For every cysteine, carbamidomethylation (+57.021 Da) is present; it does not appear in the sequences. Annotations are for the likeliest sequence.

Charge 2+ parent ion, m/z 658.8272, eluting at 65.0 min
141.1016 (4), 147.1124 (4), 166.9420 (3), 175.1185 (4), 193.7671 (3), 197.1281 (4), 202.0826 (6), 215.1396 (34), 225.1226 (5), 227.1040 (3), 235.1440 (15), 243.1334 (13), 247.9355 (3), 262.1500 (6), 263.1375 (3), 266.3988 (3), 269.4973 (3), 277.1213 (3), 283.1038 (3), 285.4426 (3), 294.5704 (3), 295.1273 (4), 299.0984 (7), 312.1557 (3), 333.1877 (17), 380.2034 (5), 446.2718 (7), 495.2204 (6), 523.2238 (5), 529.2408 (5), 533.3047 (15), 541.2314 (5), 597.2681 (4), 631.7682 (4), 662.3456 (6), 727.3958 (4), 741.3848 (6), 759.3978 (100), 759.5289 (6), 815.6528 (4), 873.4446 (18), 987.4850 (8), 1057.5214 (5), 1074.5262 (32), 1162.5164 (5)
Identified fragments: 759.3978 (y7); 215.1396 (a2); 1074.5262 (y10); 873.4446 (y8); 333.1877 (y3); 533.3047 (y5); 243.1334 (b2); 987.4850 (y9); 446.2718 (y4); 741.3848 (y7-H2O); 662.3456 (y6); 202.0826 (internal-SN); 262.1500 (y2); 225.1226 (b2-H2O); 380.2034 (y7++); 175.1185 (y1); 312.1557 (b3-H2O); 227.1040 (internal-PE)
Sequence: ELSNNPESLASR
Confidence: 0.99
Intensity explained: 71%
Cleavages seen: 10 of 11
Order not fixed by the main ion series: E1-L2

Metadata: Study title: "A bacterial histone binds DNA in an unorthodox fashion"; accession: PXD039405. Proteins were digested with trypsin. Ions fragmented via HCD.